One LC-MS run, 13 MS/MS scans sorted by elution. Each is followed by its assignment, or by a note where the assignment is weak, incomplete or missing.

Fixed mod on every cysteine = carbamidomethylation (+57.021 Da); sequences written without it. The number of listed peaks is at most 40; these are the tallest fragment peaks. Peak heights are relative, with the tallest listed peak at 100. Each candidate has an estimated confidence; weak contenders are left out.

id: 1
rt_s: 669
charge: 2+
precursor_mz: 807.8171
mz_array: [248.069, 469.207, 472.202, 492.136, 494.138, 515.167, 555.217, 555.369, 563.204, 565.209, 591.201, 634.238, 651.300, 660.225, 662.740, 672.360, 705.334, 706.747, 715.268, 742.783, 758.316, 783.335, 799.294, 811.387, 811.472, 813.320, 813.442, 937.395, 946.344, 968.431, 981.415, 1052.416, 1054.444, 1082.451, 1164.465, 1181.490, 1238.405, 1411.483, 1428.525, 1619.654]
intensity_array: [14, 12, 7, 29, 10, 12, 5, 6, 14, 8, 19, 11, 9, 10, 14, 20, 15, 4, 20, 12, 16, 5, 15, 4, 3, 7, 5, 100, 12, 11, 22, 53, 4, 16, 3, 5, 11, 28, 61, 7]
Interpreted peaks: int SC (248.069), y8++ (469.207), int SCED (492.136), b5 (563.204), b6-H2O (660.225), y11-NH3++ (662.740), y6 (783.335), precursor-NH3++ (799.294), y8 (937.395), b9 (946.344), y9 (1052.416), y10-NH3 (1164.465), y10 (1181.490), y12-NH3 (1411.483), y12 (1428.525)
Plausible peptides:
* SVSCEDPGNDEYSR (90%)
Precursor error: -4.2 ppm
Cleavages seen: 6 of 13
Taxon: Periconia digitata
Cleavage: one end was not made by the enzyme

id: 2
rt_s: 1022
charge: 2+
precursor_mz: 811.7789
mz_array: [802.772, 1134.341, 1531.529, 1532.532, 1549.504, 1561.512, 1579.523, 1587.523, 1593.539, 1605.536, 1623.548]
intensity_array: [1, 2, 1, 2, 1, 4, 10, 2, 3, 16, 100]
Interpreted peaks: precursor-H2O++ (802.772)
Plausible peptides:
* STSDVSFSDCSSYK + an iron(III) ion in place of three protons (+52.911 Da) (site open) (25%)
* other (75%)

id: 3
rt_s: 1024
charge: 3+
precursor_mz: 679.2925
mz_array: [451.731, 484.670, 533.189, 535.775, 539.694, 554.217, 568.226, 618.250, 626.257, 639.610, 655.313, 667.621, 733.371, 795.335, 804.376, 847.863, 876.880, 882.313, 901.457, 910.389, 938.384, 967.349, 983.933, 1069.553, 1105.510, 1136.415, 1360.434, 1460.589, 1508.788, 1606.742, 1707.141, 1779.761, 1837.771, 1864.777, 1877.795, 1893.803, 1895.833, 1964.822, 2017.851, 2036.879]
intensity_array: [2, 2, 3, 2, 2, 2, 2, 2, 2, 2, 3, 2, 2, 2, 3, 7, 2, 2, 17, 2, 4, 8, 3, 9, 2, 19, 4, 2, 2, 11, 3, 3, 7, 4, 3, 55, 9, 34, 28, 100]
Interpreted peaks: y11++ (626.257), y6 (733.371), y8 (901.457), y18-NH3++ (910.389), y10 (1069.553), y17 (1779.761), y19 (1893.803)
Plausible peptides:
* AAGGSSPSAVEPAPASEQEIK, carrying an iron(III) ion in place of three protons (+52.911 Da) at an undetermined site (40%)
* other (60%)

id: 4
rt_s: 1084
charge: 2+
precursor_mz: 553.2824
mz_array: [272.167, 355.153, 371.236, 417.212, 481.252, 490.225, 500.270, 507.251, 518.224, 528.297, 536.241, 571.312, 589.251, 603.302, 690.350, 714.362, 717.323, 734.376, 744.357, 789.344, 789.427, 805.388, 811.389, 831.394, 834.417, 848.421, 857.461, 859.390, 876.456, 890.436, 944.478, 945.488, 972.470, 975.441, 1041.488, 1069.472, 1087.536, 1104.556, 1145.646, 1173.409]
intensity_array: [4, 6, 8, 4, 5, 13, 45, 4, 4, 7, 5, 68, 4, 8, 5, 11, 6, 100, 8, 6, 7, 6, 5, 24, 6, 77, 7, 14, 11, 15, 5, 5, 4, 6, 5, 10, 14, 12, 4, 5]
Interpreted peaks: y2 (272.167), b4-NH3 (355.153), y3 (371.236), y8++ (481.252), y4 (500.270), b5-NH3 (518.224), y5 (571.312), b6-NH3 (589.251), y6 (734.376), y7-NH3 (831.394), y7 (848.421), y8-NH3 (944.478), y8-NH3 13C (945.488)
Plausible peptides:
* GSLNYAEVPR (99%)
Precursor error: -5.5 ppm
Cleavages seen: 7 of 9
Taxon: Periconia digitata

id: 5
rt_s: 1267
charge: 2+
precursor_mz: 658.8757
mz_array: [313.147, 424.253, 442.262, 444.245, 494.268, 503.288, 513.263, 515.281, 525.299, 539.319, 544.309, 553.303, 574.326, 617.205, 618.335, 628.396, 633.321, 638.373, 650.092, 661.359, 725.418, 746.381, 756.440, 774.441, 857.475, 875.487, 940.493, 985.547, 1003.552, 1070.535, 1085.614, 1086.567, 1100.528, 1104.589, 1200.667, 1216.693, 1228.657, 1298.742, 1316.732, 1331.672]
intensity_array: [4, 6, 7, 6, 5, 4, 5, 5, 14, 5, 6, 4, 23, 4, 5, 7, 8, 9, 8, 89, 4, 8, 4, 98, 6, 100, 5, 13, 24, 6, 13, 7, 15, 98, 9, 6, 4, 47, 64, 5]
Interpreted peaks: b4-H2O (424.253), b4 (442.262), int ITQT (444.245), b5-H2O (525.299), y6 (574.326), y7 (661.359), b7-H2O (725.418), y8 (774.441), y9-H2O (857.475), y9 (875.487), y10 (1003.552), y11 (1104.589)
Plausible peptides:
* VITQTISGTGALR (99%)
Precursor error: -6.9 ppm
Cleavages seen: 6 of 12
Taxon: Periconia digitata
Cleavage: one end was not made by the enzyme

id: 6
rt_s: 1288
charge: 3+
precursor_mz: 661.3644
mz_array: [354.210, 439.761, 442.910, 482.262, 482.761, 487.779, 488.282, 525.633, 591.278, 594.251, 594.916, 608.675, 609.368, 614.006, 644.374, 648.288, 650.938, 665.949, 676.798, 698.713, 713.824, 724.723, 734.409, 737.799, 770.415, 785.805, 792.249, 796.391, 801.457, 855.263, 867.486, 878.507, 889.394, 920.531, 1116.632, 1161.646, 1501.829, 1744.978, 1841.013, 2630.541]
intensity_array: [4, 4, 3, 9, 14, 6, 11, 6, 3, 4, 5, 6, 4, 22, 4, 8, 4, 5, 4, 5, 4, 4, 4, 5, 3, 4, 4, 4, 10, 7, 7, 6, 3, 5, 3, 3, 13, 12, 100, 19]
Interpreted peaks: y9++ (482.262), y12++ (644.374), b10 (920.531), b12 (1116.632), y14 (1501.829)
Plausible peptides:
* AAPAAVDVKPVPPPTNVKPN (55%)
* other (45%)

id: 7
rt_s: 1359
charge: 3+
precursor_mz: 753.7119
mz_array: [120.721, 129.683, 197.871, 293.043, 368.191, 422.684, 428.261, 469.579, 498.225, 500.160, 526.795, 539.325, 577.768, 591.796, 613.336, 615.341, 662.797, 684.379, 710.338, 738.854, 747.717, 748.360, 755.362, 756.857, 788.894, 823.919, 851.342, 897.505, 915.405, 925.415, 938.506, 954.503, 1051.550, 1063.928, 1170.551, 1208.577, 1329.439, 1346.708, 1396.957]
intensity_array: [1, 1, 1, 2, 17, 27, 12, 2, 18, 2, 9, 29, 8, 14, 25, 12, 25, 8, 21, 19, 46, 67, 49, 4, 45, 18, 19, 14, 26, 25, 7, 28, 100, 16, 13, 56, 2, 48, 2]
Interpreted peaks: int PGGGV (368.191), y4 (428.261), y7 (613.336), y8 (684.379), b14++ (710.338), b15++ (738.854), precursor-H2O+++ (747.717), b17++ (823.919), y11 (897.505), y12 (954.503), y13 (1051.550), b11 (1208.577)
Plausible peptides:
* VAENNLSHELTPGGGVAGAGGPVR (90%)
Precursor error: -11.7 ppm
Cleavages seen: 8 of 23
Taxon: Periconia digitata
Cleavage: one end was not made by the enzyme

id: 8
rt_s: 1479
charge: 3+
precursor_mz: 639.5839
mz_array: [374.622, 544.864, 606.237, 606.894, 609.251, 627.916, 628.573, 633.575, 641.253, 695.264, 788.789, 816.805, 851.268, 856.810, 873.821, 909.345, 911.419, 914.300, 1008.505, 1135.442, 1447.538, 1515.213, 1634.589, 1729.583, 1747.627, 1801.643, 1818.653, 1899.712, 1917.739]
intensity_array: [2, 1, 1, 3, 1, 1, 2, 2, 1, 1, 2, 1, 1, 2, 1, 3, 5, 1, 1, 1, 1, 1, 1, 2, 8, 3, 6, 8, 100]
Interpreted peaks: precursor-H2O+++ (633.575), y14++ (816.805), y15++ (873.821), y16++ (909.345), y7 (911.419), y15-NH3 (1729.583)
Plausible peptides:
* VANGEGPCAPPEYAEFR, carrying an iron(III) ion in place of three protons (+52.911 Da) at an undetermined site (40%)
* other (60%)

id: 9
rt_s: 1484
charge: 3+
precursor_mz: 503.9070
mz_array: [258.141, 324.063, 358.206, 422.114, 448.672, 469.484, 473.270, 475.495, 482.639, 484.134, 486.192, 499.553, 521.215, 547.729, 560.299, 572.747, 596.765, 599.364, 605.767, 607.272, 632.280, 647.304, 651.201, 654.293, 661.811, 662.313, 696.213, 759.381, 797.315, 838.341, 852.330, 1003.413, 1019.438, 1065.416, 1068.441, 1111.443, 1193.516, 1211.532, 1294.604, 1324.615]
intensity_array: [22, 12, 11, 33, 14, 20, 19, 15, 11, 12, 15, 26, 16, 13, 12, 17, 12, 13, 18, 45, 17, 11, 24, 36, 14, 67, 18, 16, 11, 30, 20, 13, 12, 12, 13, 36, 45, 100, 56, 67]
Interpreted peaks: y2-NH3 (258.141), y3-H2O (358.206), y4 (473.270), y11-NH3++ (547.729), y5 (560.299), y12-H2O++ (596.765), y12++ (605.767), y13++ (662.313), b11-H2O (1019.438), y11 (1111.443), y12-NH3 (1193.516)
Plausible peptides:
* SVIVAAGADLSPTQK and an iron(III) ion in place of three protons (+52.911 Da), position not fixed by the fragments (40%)
* other (60%)

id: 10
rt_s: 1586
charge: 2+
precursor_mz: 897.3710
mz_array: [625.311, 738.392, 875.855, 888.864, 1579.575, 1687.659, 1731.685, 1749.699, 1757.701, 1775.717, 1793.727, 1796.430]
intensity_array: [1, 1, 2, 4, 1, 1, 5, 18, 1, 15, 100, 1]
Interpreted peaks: y5 (625.311), y6 (738.392), precursor-NH3++ (888.864), y14 (1579.575), precursor (1793.727)
Plausible peptides:
* LTEEGASADEITTFEK plus an iron(III) ion in place of three protons (+52.911 Da), site not determined (40%)
* other (60%)

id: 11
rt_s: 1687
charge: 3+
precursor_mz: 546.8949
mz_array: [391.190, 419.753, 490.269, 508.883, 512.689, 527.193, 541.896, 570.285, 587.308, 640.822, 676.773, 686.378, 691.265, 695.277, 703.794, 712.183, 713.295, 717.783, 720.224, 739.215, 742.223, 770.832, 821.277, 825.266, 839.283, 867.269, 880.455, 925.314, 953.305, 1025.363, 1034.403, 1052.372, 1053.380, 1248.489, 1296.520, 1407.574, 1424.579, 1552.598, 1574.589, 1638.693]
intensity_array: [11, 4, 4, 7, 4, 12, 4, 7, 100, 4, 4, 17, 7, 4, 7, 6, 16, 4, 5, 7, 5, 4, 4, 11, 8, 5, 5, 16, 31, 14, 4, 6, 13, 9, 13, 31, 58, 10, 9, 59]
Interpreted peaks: y3 (391.190), y4 (490.269), y5-NH3 (570.285), y5 (587.308), y6 (686.378), y12-H2O++ (703.794), b8 (953.305), b9 (1052.372), b11 (1248.489), y12-NH3 (1407.574), y12 (1424.579)
Plausible peptides:
* DVEEANIEVPVTDR + an iron(III) ion in place of three protons (+52.911 Da) (site open) (40%)
* other (60%)

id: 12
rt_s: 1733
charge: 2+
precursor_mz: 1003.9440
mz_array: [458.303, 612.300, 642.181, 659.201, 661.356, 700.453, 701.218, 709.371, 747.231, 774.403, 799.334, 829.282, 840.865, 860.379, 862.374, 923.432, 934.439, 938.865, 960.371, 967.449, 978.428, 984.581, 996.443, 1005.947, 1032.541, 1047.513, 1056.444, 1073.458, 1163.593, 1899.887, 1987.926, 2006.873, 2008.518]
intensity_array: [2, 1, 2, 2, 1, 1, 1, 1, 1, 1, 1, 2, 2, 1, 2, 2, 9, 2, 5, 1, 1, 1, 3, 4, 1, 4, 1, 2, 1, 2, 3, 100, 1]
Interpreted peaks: y4 (458.303), b5 (659.201), y7 (774.403), b7-H2O (829.282), y15++ (840.865), y8 (934.439), b8 (960.371), y9 (1047.513), b9 (1073.458), precursor (2006.873)
Plausible peptides:
* YYDGCSTIICNSDIVAR (90%)
Precursor error: -6.9 ppm
Cleavages seen: 6 of 16
Taxon: Periconia digitata
Cleavage: one end was not made by the enzyme

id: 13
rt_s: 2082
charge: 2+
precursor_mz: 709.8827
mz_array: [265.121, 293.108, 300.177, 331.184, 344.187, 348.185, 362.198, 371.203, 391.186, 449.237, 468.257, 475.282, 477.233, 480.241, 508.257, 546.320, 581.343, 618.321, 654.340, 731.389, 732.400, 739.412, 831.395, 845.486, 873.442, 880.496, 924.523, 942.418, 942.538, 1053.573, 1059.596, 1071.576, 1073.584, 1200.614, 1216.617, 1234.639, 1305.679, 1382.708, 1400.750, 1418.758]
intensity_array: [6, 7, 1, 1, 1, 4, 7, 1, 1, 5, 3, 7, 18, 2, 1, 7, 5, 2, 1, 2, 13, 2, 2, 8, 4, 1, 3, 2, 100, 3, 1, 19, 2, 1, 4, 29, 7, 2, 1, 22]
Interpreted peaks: y4-H2O (344.187), b3 (348.185), y4 (362.198), int IWA (371.203), a4 (449.237), int PIWA (468.257), y5 (475.282), b4 (477.233), y6 (546.320), int PIWAI (581.343), y7 (732.400), y8 (845.486), b7 (873.442), y9-H2O (924.523), y9 (942.538), y10-H2O (1053.573), y10 (1071.576), y11-H2O (1216.617), y11 (1234.639), y12 (1305.679), precursor (1418.758)
Plausible peptides:
* IAYEPIWAIGTGK (99%)
Precursor error: -6.8 ppm
Cleavages seen: 9 of 12
Taxon: Periconia digitata
Cleavage: one end was not made by the enzyme

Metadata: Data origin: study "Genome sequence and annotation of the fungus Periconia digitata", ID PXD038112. Taxonomy: Periconia digitata. Recorded for this sample: strain: Y3 (CNCM I-4278); material: mycelium. Digestion protease: trypsin. The peptides were measured on timsTOF Pro.